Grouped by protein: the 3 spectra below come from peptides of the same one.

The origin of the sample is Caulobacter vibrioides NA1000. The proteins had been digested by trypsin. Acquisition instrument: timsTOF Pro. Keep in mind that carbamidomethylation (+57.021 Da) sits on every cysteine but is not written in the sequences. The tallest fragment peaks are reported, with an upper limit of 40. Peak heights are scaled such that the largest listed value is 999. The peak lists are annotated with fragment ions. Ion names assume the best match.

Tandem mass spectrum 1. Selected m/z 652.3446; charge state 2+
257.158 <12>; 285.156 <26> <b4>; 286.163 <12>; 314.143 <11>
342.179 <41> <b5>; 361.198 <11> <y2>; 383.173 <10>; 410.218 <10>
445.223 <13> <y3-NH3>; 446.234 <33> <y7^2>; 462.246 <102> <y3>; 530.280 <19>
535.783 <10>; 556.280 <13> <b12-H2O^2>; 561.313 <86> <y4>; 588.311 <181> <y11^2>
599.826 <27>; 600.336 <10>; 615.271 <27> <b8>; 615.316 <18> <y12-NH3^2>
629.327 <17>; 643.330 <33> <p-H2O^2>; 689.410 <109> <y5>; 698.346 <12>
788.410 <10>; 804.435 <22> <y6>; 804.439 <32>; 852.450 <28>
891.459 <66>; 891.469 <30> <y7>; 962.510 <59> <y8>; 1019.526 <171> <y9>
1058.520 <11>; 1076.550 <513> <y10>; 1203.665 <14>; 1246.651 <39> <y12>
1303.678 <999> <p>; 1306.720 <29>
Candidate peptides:
1) GAVGGASDKVTWR: confident

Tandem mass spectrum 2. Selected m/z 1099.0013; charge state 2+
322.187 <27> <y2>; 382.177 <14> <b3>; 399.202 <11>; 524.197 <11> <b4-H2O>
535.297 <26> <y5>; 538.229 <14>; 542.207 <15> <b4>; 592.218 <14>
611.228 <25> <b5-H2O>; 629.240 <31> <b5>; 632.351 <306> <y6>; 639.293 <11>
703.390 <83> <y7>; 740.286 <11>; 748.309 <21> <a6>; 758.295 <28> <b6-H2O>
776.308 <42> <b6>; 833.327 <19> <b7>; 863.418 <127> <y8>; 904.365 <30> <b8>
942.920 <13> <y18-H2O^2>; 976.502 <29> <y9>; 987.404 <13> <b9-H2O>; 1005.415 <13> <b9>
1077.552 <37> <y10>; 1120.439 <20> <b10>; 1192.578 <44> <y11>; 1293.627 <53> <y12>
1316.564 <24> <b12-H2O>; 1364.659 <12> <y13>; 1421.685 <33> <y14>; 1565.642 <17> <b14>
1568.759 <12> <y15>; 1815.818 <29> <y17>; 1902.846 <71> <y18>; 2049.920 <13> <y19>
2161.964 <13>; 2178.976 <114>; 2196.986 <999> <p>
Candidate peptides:
1) FFSCSFGATDTICAPGGVFR: confident

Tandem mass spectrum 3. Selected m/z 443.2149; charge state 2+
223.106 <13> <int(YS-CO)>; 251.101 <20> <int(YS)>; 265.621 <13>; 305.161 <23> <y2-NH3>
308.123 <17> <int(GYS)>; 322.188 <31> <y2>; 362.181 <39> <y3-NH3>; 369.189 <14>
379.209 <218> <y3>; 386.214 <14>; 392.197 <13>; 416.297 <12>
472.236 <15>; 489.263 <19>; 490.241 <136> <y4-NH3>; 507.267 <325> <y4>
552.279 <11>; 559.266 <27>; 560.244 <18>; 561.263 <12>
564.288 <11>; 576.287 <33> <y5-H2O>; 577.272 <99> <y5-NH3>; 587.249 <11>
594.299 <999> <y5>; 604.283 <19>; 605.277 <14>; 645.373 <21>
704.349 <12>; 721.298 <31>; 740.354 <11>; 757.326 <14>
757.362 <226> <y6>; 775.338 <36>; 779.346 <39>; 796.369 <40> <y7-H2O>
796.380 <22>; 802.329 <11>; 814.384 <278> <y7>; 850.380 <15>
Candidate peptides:
1) AGYSQGFR: confident

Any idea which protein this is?
Vitamin B12 receptor (CCNA_01826, A0A0H3C7I0).

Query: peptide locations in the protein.
GAVGGASDKVTWR (193-205), AGYSQGFR (425-432), FFSCSFGATDTICAPGGVFR (486-505).

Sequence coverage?
They account for 41 of the protein's 650 residues (6%).